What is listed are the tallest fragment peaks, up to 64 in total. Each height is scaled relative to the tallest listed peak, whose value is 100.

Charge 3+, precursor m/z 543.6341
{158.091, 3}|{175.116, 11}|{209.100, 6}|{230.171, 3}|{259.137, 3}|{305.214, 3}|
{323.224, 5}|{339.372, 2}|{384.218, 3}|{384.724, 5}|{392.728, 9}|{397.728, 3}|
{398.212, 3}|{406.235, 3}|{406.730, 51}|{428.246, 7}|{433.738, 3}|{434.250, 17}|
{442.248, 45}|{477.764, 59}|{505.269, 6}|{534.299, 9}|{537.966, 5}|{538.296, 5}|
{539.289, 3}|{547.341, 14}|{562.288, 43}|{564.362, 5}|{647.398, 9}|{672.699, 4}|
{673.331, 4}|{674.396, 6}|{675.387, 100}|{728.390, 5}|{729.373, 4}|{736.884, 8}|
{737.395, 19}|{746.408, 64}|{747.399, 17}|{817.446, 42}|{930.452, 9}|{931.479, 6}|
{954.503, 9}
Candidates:
1. (tmtpro)-ELQHAALGGTATR (99%)
Modifications: a TMTpro tag on the N-terminus | Elemental formula: C63[13C]7H118N20[15N]2O22 | Mass error: -9.9 ppm | Intensity explained: 79% | Backbone bonds with an ion: 9 of 12 | Source protein: Secretory carrier-associated membrane protein 3 (SCAMP3, O14828) | Residues: 119-131 | Organism: Homo sapiens | Observed mass: 1627.880 Da
Fragment annotation: 675.387 b3; 746.408 y8; 477.764 b6 2+; 406.730 b4 2+; 442.248 b5 2+; 562.288 y6; 817.446 y9; 434.250 b1; 547.341 b2; 175.116 y1; 647.398 a3; 954.503 y10; 209.100 internal HA; 505.269 y5; 728.390 y8-H2O; 729.373 y8-NH3; 158.091 y1-NH3; 259.137 y2-NH3; 305.214 whole tag; 398.212 b4-NH3 2+; 397.728 b4-H2O 2+; 433.738 b5-NH3 2+

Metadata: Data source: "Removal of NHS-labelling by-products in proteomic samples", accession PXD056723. The study covers Homo sapiens and Bos taurus. Cleavage enzyme: trypsin. The instrument in this experiment was Orbitrap Ascend; ions were fragmented by HCD.